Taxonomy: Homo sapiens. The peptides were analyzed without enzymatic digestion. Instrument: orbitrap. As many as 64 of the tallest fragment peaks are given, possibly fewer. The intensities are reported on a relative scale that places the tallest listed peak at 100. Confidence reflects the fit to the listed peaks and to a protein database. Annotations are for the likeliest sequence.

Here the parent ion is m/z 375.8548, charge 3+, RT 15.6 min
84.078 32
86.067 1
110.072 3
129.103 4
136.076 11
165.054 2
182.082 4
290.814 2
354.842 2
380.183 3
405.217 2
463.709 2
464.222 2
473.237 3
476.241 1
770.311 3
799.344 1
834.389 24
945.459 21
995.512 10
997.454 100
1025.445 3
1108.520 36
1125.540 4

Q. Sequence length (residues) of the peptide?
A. 9 residues in total.

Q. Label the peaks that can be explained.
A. 136.076 imm. Y, 182.082 y1, 463.709 y7²⁺, 464.222 b8-NH3²⁺, 770.311 y6, 997.454 y8, 1125.540 prec

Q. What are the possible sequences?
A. KARMERDGY (0.99)

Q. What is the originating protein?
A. Protein fem-1 homolog A (FEM1A, Q9BSK4), residues 206 to 214.

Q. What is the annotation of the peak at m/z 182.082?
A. m/z 182.082 corresponds to y1, i.e. the last residue (Y), charge 1+.